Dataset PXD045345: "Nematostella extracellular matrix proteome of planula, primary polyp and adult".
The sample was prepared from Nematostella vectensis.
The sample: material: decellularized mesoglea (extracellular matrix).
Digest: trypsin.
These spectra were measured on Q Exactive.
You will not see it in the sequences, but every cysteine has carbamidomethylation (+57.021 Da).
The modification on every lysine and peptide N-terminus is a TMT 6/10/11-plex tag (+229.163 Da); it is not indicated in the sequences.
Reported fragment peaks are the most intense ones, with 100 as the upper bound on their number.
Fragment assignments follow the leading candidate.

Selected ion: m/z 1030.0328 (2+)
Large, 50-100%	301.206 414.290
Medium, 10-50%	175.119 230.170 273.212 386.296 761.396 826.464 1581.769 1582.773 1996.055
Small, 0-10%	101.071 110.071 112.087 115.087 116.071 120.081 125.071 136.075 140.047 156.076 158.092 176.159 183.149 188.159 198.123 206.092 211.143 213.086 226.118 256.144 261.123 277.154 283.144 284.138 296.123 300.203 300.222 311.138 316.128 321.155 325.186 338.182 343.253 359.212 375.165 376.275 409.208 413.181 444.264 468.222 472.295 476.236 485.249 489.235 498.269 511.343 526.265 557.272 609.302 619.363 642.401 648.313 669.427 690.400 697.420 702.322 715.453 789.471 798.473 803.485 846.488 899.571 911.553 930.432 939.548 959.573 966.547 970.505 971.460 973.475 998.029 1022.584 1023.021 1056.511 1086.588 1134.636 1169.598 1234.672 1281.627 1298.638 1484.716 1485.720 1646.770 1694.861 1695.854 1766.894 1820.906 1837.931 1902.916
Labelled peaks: 175.119 = y(1)+, 338.182 = y(2)+, 485.249 = y(3)+, 648.313 = y(4)+, 761.396 = y(5)+, 973.475 = y(7)+, 301.206 = b(1)+, 414.290 = b(2)+, 511.343 = b(3)+, 697.420 = b(4)+, 826.464 = b(5)+, 939.548 = b(6)+, 1086.588 = b(7)+, 158.092 = y(1)-NH3+, 321.155 = y(2)-NH3+, 468.222 = y(3)-NH3+, 1056.511 = y(8)-CH4SO+, 1169.598 = y(9)-CH4SO+, 1298.638 = y(10)-CH4SO+, 1484.716 = y(11)-CH4SO+, 1581.769 = y(12)-CH4SO+, 1694.861 = y(13)-CH4SO+, 1022.584 = b(7)-CH4SO+, 1234.672 = b(9)-CH4SO+, 273.212 = a(1)+, 386.296 = a(2)+, 669.427 = a(4)+, 798.473 = a(5)+, 911.553 = a(6)+, 998.029 = precursor-CH4SO++, 183.149 = internal LP-CO, 211.143 = internal LP, 213.086 = internal PD, 256.144 = internal PW-CO, 277.154 = internal LY, 283.144 = internal YF-CO, 284.138 = internal PW, 311.138 = internal YF, 316.128 = internal WE, 413.181 = internal PWE, 489.235 = internal PDLY, 526.265 = internal LPWE, 112.087 = imm(R-NH3), 120.081 = imm(F), 136.075 = imm(Y), 230.170 = whole tag
Best candidate: ALPWEIM(ox)PDLYFYR
Reliability: near certain
Could also be: none
Mass error: +1.1 ppm; Share of listed intensity explained: 68%; Bonds covered: 12 of 13; From protein: Small ribosomal subunit protein uS2 (v1g198553, A7RKS5); Taxon: Nematostella vectensis; Neutral mass: 2058.051 Da; Order taken from the database: P8-D9